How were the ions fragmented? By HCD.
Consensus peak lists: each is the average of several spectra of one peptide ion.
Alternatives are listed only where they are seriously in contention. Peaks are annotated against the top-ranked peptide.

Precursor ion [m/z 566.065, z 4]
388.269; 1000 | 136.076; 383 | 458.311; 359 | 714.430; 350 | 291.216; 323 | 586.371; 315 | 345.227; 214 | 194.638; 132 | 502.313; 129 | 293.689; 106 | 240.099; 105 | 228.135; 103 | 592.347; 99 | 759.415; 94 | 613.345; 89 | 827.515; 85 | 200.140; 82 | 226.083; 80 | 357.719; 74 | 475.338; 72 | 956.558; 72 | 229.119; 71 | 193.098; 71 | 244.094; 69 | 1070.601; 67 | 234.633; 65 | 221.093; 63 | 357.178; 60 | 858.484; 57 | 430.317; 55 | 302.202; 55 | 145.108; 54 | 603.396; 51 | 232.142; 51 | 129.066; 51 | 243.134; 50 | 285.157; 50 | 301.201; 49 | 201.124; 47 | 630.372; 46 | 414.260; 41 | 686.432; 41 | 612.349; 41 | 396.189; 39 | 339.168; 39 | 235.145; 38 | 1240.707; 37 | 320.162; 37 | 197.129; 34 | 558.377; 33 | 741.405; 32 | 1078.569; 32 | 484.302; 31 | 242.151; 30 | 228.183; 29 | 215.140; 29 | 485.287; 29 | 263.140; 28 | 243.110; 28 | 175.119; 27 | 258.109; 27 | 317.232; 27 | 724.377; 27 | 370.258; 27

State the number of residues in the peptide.
Its length is 17 residues.

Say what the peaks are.
y_1 +K[iTRAQ4plex]: 291.216
y_2 +P: 388.269
y_2^2+: 194.638
y_3 +N: 502.313
y_4 +Q: 630.372
y_5 +E: 759.415
y_6 +V: 858.484
y_8 +GY: 1078.569
b_1 +[iTRAQ4plex]-S: 232.142
b_2 +I: 345.227
b_3 +L: 458.311
b_4 +Q: 586.371
b_5 +Q: 714.430
b_6 +L: 827.515
b_7 +E: 956.558
b_8 +N: 1070.601
b_10 +LG: 1240.707
y_2-H2O: 370.258
y_3-H2O: 484.302
y_3-NH3: 485.287
y_4-NH3: 613.345
y_5-H2O: 741.405
a_2: 317.232
a_3: 430.317
a_4: 558.377
a_5: 686.432
int. GY-CO: 193.098
int. NL-CO: 200.140
int. VE-CO: 201.124
int. LE-CO: 215.140
int. GY: 221.093
int. EN-H2O: 226.083
int. NL: 228.135
int. VE: 229.119
int. YV-CO: 235.145
int. EQ-H2O: 240.099
int. LQ: 242.151
int. QN: 243.110
int. LE: 243.134
int. EN: 244.094
int. EQ: 258.109
int. YV: 263.140
int. NLG: 285.157
int. GYV: 320.162
int. LEN-H2O: 339.168
int. LEN: 357.178
Y immonium: 136.076
cleaved tag: 145.108

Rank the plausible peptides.
1. [iTRAQ4plex]-SILQQLENLGYVEQNPK[iTRAQ4plex], probability 0.99

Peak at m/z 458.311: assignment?
The peak at m/z 458.311 comes from b_3, that is, the first 3 residues (SIL), charge 1+.

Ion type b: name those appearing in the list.
b1, b2, b3, b4, b5, b6, b7, b8 and b10.

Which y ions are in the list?
y1, y2, y3, y4, y5, y6 and y8.